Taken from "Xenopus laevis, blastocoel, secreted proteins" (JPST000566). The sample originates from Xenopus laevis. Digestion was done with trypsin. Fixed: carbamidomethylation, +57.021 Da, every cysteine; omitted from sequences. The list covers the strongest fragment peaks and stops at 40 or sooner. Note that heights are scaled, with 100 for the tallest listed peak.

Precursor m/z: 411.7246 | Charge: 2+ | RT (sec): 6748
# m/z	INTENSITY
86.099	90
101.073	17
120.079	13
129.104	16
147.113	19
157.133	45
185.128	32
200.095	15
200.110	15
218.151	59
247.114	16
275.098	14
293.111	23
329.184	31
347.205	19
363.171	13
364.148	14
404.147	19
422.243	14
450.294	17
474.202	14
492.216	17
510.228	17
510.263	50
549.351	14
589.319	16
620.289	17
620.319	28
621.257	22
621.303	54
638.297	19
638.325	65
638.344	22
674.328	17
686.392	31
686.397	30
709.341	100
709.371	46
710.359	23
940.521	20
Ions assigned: y1 147.113, y2 218.151, y3 347.205, y4 510.263, y5 638.325, y6 709.341, b2 185.128, y1-H2O 129.104, y3-H2O 329.184, y4-NH3++ 247.114, y5-H2O 620.289, y5-NH3 621.303, a2 157.133, YE internal 293.111, AQY internal 363.171, YEA internal 364.148, AQYE internal 492.216, Imm-L/I 86.099, Imm-Q 101.073
Best candidate: LAQYEAK, 99%
Bonds covered: 6 of 6; Neutral mass: 821.435 Da; Residues whose order the peaks leave open: none